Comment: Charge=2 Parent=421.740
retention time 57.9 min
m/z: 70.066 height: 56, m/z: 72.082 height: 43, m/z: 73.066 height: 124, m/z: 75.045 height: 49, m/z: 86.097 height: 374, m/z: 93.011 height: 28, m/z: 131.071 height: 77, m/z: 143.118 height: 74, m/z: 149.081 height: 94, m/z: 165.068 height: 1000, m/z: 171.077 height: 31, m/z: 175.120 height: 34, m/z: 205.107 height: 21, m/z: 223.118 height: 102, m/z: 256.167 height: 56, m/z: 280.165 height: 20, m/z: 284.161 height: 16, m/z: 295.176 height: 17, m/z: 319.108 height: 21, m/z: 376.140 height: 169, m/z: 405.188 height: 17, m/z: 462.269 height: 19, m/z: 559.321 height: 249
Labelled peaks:
175.12,y1
462.27,y4
559.32,y5
280.17,y5++
171.08,b2
284.16,b3
256.17,a3
70.07,P immonium
86.10,L/I immonium
What it could be:
#1 (+42.01)-AGIPSSLR [99%]
Molecular formula: C36H63N11O12 | Bond coverage: 4 of 7 | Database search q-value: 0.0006 | Species: Plasmodium falciparum | Residues the ladder does not order: A1-G2, S5-L7

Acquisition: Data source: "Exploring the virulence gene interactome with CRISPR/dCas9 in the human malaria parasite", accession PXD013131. Organism: Plasmodium falciparum 3D7. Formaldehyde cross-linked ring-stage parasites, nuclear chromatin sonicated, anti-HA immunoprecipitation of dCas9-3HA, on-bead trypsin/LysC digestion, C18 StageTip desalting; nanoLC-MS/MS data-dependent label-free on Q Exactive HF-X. The protease used was trypsin. MS/MS on Q Exactive HF-X, fragmentation by HCD.